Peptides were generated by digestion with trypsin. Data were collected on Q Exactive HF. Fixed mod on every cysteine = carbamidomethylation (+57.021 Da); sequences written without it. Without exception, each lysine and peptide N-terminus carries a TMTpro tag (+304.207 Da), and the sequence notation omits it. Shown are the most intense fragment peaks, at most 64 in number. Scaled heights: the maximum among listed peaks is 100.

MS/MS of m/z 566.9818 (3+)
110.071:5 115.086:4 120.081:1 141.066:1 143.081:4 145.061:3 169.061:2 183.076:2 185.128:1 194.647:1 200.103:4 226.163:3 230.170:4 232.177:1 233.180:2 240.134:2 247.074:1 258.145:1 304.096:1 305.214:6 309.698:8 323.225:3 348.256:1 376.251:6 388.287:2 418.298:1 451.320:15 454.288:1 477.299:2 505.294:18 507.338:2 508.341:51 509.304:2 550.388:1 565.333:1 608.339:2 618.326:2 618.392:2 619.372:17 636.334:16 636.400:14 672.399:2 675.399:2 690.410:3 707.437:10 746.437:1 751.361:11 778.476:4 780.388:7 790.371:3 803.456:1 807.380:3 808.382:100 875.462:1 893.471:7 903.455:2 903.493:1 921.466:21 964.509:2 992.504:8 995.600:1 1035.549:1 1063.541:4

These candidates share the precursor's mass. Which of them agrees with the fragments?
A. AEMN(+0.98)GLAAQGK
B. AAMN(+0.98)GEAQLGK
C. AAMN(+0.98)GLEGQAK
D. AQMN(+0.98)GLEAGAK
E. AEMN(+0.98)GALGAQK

Best fit: A

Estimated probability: 0.99
Fragment annotation: 115.086 [int. AA-CO]; 143.081 [int. AA]; 185.128 [int. LA]; 200.103 [int. AQ]; 226.163 [y1^2]; 247.074 [int. MN(+0.98)]; 304.096 [int. MN(+0.98)G]; 305.214 [intact tag]; 348.256 [a1]; 376.251 [b1]; 451.320 [y1]; 477.299 [a2]; 505.294 [b2]; 508.341 [y2]; 608.339 [a3]; 618.326 [b3-H2O]; 618.392 [y3-H2O]; 619.372 [y3-NH3]; 636.334 [b3]; 636.400 [y3]; 690.410 [y4-NH3]; 707.437 [y4]; 751.361 [b4]; 778.476 [y5]; 780.388 [a5]; 790.371 [b5-H2O]; 808.382 [b5]; 893.471 [a6]; 903.455 [b6-H2O]; 921.466 [b6]; 964.509 [a7]; 992.504 [b7]; 1035.549 [a8]; 1063.541 [b8]